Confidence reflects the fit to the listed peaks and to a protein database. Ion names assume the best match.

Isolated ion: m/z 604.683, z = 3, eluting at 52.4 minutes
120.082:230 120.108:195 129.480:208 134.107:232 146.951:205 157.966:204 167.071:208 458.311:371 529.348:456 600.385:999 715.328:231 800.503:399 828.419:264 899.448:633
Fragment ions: 600.385: y6 | 899.448: b8 | 529.348: y5 | 800.503: y8 | 458.311: y4 | 828.419: b7 | 715.328: b6
Suggested sequence: KNLEDDIALSLAALGIR
How sure: 90%
Next best: none found
Formula: C79H138N22O26
Theoretical neutral mass: 1811.0153 Da
Cleavages seen: 7 of 16
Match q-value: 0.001
Protein: Cell division protein FtsK/SpoIIIE (Celly_3034, F0RDA9)
Precursor neutral mass: 1811.027 Da
Peptide ends: one end was not made by the enzyme

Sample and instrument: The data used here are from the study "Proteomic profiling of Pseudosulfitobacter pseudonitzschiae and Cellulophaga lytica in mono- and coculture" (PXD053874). Species listed for the study: Cellulophaga lytica and Pseudosulfitobacter pseudonitzschiae. The sample: material: cells from agar colonies; medium: RMAR agar (1.2% agar). The peptides result from digestion with trypsin. Spectra from Orbitrap Exploris 480, fragmentation method HCD.